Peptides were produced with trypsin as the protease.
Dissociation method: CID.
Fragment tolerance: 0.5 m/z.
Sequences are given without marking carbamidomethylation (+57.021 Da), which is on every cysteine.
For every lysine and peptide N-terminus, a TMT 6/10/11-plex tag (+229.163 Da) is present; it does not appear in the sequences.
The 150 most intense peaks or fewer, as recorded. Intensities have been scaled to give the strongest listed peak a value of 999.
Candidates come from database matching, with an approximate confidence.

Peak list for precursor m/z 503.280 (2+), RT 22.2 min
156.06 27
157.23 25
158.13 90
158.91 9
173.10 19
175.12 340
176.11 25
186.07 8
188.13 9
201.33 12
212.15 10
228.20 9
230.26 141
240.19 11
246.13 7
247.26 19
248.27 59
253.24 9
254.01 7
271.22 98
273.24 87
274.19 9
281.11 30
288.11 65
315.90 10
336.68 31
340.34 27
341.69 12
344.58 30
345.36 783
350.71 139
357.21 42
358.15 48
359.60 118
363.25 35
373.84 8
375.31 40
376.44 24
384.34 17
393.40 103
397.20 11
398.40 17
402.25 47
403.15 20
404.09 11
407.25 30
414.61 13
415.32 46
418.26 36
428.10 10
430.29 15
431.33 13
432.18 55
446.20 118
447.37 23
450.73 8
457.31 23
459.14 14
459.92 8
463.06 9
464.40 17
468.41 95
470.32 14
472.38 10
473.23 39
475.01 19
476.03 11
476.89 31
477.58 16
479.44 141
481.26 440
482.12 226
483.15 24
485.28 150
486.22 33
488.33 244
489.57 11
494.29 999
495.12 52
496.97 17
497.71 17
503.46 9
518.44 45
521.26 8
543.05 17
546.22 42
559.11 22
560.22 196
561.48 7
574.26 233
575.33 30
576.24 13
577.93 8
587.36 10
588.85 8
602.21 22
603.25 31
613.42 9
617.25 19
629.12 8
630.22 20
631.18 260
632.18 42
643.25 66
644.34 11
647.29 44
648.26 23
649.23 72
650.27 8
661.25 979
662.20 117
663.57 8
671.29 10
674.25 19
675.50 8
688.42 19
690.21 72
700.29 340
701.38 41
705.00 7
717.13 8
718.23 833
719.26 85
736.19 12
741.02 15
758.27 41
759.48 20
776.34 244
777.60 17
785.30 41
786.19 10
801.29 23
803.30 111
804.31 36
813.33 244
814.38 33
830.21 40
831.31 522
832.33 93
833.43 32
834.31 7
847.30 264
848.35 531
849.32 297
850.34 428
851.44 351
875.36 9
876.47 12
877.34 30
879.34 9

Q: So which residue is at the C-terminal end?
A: Arginine, i.e. R.

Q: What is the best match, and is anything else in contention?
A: DTGAGSIR
Chance of being right: 0.99
Not ruled out: none close

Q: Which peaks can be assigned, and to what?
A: 175.12 y1; 288.11 y2; 432.18 y4; 560.22 y6; 661.25 y7; 446.20 b2; 574.26 b4; 631.18 b5; 718.23 b6; 831.31 b7; 357.21 y3-H2O; 358.15 y3-NH3; 643.25 y7-H2O; 700.29 b6-H2O; 813.33 b7-H2O; 418.26 a2; 546.22 a4; 603.25 a5; 485.28 b3-H2O or y5-H2O; 494.29 precursor-H2O(2+); 447.37 b2+i; 575.33 b4+i; 632.18 b5+i; 644.34 y7-H2O+i; 662.20 y7+i; 701.38 b6-H2O+i; 719.26 b6+i; 814.38 b7-H2O+i; 832.33 b7+i